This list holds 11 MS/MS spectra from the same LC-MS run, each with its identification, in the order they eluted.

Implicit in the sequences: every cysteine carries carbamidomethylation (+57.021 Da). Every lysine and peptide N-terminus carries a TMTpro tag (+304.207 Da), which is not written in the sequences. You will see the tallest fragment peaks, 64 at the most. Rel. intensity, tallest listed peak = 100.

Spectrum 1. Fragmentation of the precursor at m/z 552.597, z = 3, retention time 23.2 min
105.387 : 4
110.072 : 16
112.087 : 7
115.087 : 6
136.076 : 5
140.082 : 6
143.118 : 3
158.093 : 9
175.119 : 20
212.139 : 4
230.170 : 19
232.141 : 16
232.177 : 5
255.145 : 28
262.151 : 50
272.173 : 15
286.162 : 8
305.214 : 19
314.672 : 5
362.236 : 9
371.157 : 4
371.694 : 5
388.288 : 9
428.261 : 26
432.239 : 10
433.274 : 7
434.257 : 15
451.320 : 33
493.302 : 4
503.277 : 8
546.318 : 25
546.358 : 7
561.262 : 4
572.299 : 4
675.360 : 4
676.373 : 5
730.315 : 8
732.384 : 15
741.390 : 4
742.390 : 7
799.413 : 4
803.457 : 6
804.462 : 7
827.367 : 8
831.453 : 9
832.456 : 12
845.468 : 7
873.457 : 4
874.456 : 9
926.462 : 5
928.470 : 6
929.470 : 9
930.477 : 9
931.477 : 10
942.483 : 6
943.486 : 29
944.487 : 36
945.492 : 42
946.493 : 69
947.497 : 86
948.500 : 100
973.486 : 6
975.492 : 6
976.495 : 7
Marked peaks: imm H = 110.07; imm R-NH3 = 112.09; imm Y = 136.08; y1-NH3 = 158.09; y1 = 175.12; y2 = 232.14; b2(2+) = 286.16; cleaved tag = 305.21; b3(2+) = 314.67; b4(2+) = 371.69; b1 = 434.26; y6 = 730.32; y7 = 827.37; b6 = 926.46
Putative peptide: EHGNSPGYYDGR
Probability: 90%
Alternative assignments: none close
Cleavages seen: 8 of 11

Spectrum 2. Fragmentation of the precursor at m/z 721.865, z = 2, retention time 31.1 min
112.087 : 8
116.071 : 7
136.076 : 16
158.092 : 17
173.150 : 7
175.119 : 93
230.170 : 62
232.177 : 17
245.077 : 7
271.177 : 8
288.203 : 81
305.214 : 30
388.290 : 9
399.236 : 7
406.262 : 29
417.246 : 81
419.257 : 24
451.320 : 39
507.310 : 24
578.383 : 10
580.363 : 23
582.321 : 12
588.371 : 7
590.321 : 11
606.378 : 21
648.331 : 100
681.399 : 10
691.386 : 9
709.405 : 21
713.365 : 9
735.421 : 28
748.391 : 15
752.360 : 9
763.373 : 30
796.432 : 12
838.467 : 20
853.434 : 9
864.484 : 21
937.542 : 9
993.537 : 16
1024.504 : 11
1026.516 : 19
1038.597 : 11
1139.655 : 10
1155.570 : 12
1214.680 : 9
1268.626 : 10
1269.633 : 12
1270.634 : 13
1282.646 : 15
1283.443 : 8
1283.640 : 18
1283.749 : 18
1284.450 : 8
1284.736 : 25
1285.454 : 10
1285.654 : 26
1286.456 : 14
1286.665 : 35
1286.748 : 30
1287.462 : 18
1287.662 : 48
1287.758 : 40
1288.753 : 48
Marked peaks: imm R-NH3 = 112.09; imm Y = 136.08; y1-NH3 = 158.09; y1 = 175.12; y2-NH3 = 271.18; y2 = 288.20; cleaved tag = 305.21; y3-H2O = 399.24; y3 = 417.25; b1 = 419.26; b3 = 590.32; b5 = 748.39; y6 = 752.36
Putative peptide: NGNTGYDEIR
Probability: 99%
Alternative assignments: none close
Cleavages seen: 7 of 9

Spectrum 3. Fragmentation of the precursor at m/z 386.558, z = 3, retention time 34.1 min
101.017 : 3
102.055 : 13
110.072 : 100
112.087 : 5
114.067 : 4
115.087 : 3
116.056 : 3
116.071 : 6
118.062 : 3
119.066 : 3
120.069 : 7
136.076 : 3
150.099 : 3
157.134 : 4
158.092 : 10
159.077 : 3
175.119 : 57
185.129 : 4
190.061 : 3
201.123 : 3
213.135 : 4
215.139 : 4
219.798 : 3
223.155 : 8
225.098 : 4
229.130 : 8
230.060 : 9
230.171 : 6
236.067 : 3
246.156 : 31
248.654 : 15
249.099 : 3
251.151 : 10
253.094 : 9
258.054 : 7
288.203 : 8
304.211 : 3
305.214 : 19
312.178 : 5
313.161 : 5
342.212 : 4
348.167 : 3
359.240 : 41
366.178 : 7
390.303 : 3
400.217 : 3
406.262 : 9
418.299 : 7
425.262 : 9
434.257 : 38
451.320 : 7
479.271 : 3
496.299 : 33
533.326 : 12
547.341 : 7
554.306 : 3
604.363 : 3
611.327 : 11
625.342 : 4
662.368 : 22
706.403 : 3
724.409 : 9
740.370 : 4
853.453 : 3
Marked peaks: imm E = 102.06; imm H = 110.07; imm R-NH3 = 112.09; int LA-CO = 157.13; y1-NH3 = 158.09; y1 = 175.12; int LA = 185.13; int HL-CO = 223.16; int DH-CO = 225.10; y2-NH3 = 229.13; y2 = 246.16; y4(2+) = 248.65; int HL = 251.15; int DH = 253.09; cleaved tag = 305.21; y3-NH3 = 342.21; y3 = 359.24; int LDH = 366.18; b4(2+) = 400.22; a1 = 406.26; b1 = 434.26; y4-NH3 = 479.27; y4 = 496.30; b2 = 547.34; y5 = 611.33; b3 = 662.37; y6-H2O = 706.40; y6 = 724.41
Putative peptide: ELDHLAR
Probability: 99%
Alternative assignments: none close
Cleavages seen: 6 of 6

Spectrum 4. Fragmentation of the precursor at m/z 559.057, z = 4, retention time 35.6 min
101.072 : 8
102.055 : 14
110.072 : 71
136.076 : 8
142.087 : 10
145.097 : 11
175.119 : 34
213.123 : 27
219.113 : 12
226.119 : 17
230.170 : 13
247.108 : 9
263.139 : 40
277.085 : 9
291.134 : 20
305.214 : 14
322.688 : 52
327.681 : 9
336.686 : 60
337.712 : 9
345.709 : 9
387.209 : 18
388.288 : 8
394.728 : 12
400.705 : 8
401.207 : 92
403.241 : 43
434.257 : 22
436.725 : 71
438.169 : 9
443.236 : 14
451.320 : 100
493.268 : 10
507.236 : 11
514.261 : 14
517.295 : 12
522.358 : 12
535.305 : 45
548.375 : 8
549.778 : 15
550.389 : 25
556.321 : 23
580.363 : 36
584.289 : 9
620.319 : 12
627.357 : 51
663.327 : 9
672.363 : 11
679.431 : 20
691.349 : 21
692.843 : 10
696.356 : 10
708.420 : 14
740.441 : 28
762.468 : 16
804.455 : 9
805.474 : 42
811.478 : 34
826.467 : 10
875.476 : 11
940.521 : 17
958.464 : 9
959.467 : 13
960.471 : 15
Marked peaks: imm Q = 101.07; imm E = 102.06; imm H = 110.07; cleaved tag = 305.21; b1 = 434.26; y1 = 451.32; b6(2+) = 514.26; y2 = 522.36; b7(2+) = 549.78; b8-H2O(2+) = 584.29; b10(2+) = 692.84
Putative peptide: EQHEAQASQAVVEAK
Probability: 90%
Alternative assignments: none close
Cleavages seen: 6 of 14
Another precursor seems to contribute: ETHEAIAIAM[Oxidation]NR, 3+, precursor 559.30. Ions: y1 = 175.12; y4 = 507.24; b2 = 535.31; y5 = 620.32; b3 = 672.36; y8 = 875.48

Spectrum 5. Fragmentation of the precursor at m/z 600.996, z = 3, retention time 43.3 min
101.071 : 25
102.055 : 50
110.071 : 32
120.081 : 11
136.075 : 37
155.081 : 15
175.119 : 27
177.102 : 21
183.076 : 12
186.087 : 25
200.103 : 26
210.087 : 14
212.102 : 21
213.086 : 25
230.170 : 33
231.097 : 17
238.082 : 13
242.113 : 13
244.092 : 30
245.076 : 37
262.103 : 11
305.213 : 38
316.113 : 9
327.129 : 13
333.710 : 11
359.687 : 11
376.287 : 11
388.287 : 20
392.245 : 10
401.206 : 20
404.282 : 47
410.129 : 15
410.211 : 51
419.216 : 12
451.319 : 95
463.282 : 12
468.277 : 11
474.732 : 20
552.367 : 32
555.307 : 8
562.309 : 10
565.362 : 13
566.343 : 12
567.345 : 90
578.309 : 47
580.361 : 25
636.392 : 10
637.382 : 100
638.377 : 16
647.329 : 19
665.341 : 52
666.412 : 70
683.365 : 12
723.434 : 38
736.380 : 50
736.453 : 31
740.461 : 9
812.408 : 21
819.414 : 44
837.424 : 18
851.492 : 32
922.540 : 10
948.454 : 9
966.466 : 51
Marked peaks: imm E = 102.06; cleaved tag = 305.21; b1 = 392.25; y1 = 451.32; b2 = 463.28; b3 = 578.31; y2 = 580.36; y3 = 637.38; b4-H2O = 647.33; b4 = 665.34; b5 = 736.38; y4 = 736.45; b6-H2O = 819.41; b6 = 837.42; b7-H2O = 948.45; b7 = 966.47
Putative peptide: SADSATEVVGEK
Probability: 90%
Alternative assignments: none close
Cleavages seen: 11 of 11

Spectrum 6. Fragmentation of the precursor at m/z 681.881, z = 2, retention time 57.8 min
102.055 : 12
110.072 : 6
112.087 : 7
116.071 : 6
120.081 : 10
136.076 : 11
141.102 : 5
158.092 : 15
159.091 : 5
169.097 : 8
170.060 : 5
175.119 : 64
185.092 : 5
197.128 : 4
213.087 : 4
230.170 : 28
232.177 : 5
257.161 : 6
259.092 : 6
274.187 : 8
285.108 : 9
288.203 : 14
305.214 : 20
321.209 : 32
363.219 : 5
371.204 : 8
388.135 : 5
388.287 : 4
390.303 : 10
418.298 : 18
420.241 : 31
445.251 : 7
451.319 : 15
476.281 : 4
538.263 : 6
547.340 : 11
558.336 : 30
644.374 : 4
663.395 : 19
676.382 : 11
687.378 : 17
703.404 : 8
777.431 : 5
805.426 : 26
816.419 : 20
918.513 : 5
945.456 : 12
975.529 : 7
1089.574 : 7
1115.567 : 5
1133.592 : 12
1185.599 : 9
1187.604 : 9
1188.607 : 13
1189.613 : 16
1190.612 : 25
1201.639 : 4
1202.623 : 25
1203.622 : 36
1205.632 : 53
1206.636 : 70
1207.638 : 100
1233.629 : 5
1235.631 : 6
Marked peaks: imm E = 102.06; imm R-NH3 = 112.09; y1-NH3 = 158.09; y1 = 175.12; y2-NH3 = 257.16; y2 = 274.19; cleaved tag = 305.21; y3-NH3 = 371.20; int EEE = 388.14; a1 = 390.30; b1 = 418.30; y4 = 445.25; b2 = 547.34; y5 = 558.34; b3 = 676.38; y6 = 687.38; a4 = 777.43; b4 = 805.43; y7 = 816.42; b5 = 918.51; y8 = 945.46; b6 = 975.53; b7 = 1089.57
Putative peptide: IEEELGNVR
Probability: 99%
Alternative assignments: none close
Cleavages seen: 8 of 8

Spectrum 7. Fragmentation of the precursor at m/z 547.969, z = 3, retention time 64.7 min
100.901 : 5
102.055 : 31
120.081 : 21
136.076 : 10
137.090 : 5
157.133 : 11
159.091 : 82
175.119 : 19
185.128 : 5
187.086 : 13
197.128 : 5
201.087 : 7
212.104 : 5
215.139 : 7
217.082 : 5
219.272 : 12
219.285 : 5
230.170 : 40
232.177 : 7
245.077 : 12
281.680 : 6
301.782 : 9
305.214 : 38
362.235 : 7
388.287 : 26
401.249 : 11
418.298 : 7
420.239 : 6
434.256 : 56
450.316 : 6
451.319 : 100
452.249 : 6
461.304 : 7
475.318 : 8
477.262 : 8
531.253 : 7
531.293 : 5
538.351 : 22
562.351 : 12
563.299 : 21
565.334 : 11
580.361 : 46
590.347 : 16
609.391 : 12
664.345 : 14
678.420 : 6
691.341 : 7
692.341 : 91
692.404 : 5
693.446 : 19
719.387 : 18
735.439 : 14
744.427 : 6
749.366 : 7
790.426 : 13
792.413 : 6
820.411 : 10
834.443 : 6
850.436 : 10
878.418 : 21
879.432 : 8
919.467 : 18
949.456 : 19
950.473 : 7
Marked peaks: imm E = 102.06; int AL-CO = 157.13; imm W = 159.09; int AL = 185.13; y2-H2O(2+) = 281.68; cleaved tag = 305.21; b1 = 434.26; y1 = 451.32; y2-H2O = 562.35; b2 = 563.30; y2 = 580.36; a3 = 664.35; b3 = 692.34; y3 = 693.45; b4 = 878.42; b5 = 949.46
Putative peptide: EEEWALEK
Probability: 99%
Alternative assignments: none close
Cleavages seen: 7 of 7
Another precursor seems to contribute: DGLEAELASK, 3+, precursor 547.65. Ions: b2 = 477.26; y2 = 538.35; b3 = 590.35; y3 = 609.39; b4 = 719.39; b5 = 790.43; b6 = 919.47

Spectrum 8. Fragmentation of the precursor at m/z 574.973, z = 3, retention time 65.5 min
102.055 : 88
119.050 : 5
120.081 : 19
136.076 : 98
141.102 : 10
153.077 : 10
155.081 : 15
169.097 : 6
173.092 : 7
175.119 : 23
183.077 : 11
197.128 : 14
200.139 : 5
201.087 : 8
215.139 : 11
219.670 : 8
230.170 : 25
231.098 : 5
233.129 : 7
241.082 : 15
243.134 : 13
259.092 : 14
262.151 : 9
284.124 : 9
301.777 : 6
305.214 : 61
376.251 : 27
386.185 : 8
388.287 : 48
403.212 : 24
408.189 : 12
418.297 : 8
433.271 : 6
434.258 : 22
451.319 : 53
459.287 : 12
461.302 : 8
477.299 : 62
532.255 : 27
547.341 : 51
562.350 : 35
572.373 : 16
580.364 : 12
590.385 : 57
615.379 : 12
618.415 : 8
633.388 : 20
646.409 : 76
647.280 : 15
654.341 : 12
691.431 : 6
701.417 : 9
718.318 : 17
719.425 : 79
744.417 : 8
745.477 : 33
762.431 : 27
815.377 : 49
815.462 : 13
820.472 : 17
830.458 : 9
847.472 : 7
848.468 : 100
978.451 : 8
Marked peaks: imm E = 102.06; imm Y = 136.08; y1 = 175.12; int PAD = 284.12; cleaved tag = 305.21; y3-NH3 = 386.19; y3 = 403.21; y7(2+) = 408.19; b1 = 434.26; y4 = 532.26; b2 = 547.34; a3 = 618.42; b3 = 646.41; y5 = 647.28; y6 = 718.32; b4 = 745.48; y7 = 815.38
Putative peptide: ELVVYPADEPMR
Probability: 99%
Alternative assignments: none close
Cleavages seen: 10 of 11

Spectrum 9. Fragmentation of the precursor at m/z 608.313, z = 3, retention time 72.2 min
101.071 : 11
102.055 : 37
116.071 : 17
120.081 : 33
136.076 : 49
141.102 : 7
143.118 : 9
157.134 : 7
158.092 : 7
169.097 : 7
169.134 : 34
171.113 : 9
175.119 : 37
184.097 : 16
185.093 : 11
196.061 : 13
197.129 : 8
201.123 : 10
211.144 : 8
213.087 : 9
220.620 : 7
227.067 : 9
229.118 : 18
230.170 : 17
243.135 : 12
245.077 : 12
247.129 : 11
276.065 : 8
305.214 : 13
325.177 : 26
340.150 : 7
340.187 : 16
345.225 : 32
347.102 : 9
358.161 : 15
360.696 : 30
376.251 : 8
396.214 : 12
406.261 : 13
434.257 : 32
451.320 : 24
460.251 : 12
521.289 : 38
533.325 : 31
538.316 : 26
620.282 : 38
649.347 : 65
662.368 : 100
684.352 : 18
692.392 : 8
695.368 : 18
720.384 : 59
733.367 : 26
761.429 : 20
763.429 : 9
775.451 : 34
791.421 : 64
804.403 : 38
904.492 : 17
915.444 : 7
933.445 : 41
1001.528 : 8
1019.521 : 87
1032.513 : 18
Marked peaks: imm Q = 101.07; imm E = 102.06; int AV-CO = 143.12; y1-NH3 = 158.09; int AV = 171.11; y1 = 175.12; int VE-CO = 201.12; int VE = 229.12; int CD = 276.07; cleaved tag = 305.21; y3 = 345.23; int CDA = 347.10; b1 = 406.26; y4 = 460.25; b2 = 521.29; y5 = 620.28; b3 = 649.35; a4 = 692.39; b4 = 720.38; y6 = 733.37; a5 = 763.43; b5 = 791.42; y7 = 804.40; y8 = 933.45; b7-H2O = 1001.53; y9 = 1032.51
Putative peptide: TDQAAVEAICDAVR
Probability: 99%
Alternative assignments: none close
Cleavages seen: 12 of 13

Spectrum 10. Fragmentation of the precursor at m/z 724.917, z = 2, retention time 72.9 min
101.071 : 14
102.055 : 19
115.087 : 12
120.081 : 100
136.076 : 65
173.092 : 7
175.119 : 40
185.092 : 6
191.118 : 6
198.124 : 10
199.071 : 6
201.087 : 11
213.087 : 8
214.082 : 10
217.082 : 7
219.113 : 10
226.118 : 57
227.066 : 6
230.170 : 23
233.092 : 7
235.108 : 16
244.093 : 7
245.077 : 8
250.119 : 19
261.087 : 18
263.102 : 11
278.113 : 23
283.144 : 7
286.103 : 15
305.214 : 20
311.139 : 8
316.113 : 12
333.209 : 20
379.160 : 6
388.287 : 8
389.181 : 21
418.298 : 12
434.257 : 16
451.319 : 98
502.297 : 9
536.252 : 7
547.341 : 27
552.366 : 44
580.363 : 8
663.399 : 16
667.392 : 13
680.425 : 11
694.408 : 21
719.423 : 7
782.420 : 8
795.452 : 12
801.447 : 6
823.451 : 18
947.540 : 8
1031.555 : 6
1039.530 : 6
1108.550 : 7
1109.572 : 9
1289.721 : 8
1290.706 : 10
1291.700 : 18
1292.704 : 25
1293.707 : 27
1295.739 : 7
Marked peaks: imm E = 102.06; y1 = 175.12; cleaved tag = 305.21; b1 = 418.30; y4 = 502.30; b4 = 719.42; y7 = 801.45; b6 = 947.54; y9 = 1031.56
Putative peptide: LTEAVEVIDR
Probability: 90%
Alternative assignments: none close
Cleavages seen: 5 of 9
Another precursor seems to contribute: ELFETDSVYDSEK, 3+, precursor 724.04. Ions: y1 = 451.32; b2 = 547.34; y2 = 580.36; y3 = 667.39; b3 = 694.41; y4 = 782.42; b4 = 823.45; b6 = 1039.53

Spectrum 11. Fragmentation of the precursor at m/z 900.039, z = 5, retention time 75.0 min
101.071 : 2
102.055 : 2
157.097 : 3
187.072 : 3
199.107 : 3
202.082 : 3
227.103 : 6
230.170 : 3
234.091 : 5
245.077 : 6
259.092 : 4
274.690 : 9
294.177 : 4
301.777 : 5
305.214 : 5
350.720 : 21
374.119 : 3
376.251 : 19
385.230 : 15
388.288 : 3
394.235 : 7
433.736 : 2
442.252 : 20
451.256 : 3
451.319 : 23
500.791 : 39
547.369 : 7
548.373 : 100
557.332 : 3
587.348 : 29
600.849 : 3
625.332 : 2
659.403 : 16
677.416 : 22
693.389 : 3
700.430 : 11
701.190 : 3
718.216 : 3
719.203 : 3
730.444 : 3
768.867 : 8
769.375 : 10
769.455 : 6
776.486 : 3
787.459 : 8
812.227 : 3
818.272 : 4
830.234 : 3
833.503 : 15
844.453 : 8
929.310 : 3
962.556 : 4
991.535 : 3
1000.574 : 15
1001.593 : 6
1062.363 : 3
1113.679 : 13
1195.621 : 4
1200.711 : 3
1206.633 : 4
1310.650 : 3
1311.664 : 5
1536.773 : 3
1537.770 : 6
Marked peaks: imm Q = 101.07; imm E = 102.06; int GV = 157.10; int GE = 187.07; int EP-CO = 199.11; int SN = 202.08; int EP = 227.10; int DE = 245.08; int EE = 259.09; y2(2+) = 274.69; cleaved tag = 305.21; int DEE = 374.12; b1 = 376.25; y1 = 451.32; y2 = 548.37; b3 = 587.35; int PNLSNV = 625.33; y3-H2O = 659.40; y3 = 677.42; b4 = 700.43; b5-H2O = 769.46; y4 = 776.49; b5 = 787.46; y5 = 833.50; y6 = 962.56; b7 = 1000.57
Putative peptide: APNLSNVISQGETSSAATAAAVQDDDDEEVDEEGVEPK
Probability: 90%
Alternative assignments: none close
Cleavages seen: 11 of 37

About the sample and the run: The sample comes from Arabidopsis thaliana. Recorded for this sample: material: seedlings; medium: MS solid medium. Digestion of the proteins employed trypsin. Measured on Q Exactive HF (HCD).